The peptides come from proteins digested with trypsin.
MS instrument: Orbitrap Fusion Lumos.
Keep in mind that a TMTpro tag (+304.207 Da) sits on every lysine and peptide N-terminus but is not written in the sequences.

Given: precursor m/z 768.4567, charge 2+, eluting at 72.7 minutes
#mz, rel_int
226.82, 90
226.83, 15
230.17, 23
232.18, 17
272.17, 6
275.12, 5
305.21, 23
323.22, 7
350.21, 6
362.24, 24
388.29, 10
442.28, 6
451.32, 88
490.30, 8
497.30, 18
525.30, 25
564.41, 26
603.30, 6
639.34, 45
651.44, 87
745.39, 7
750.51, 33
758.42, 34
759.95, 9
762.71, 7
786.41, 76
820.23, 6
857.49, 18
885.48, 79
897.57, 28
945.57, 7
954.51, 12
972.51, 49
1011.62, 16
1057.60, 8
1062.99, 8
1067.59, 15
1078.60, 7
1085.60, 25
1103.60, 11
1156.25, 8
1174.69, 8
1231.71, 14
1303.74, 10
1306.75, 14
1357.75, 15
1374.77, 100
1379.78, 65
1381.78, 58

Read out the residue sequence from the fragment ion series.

The precursor is at m/z 768.4567, its charge is 2+, and its neutral mass is 1534.899 Da.

Beginning at water plus a proton (19.018), read the y ions from the C-terminus:
y1 451.32: +432.30 = K(+304.21)
y2 564.41: +113.09 = L/I
y3 651.44: +87.03 = S
y4 750.51: +99.07 = V
y5 897.57: +147.06 = F
y6 1011.62: +114.05 = N
y7 1174.69: +163.07 = Y
Step from the final y ion to the whole peptide (MH+): 361.22 = G with the terminal +304.21

Starting from a proton (1.007), the b series reads from the N-terminus:
b1 362.24: +361.23 = G with the terminal +304.21
b2 525.30: +163.06 = Y
b3 639.34: +114.04 = N
b4 786.41: +147.07 = F
b5 885.48: +99.07 = V
b6 972.51: +87.03 = S
b7 1085.60: +113.09 = L/I
End of the b ladder to MH+ - H2O: 432.30 = K(+304.21)

So the match is GYNFVSLK, and its mass works out to 1534.900 Da. Note that the steps do not separate L from I.

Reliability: confident
Marked peaks:
- 305.21: tag ion
- 362.24: b1
- 451.32: y1
- 497.30: a2
- 525.30: b2
- 564.41: y2
- 639.34: b3
- 651.44: y3
- 750.51: y4
- 758.42: a4
- 759.95: precursor-NH3(2+)
- 786.41: b4
- 857.49: a5
- 885.48: b5
- 897.57: y5
- 954.51: b6-H2O
- 972.51: b6
- 1011.62: y6
- 1057.60: a7
- 1067.59: b7-H2O
- 1085.60: b7
- 1174.69: y7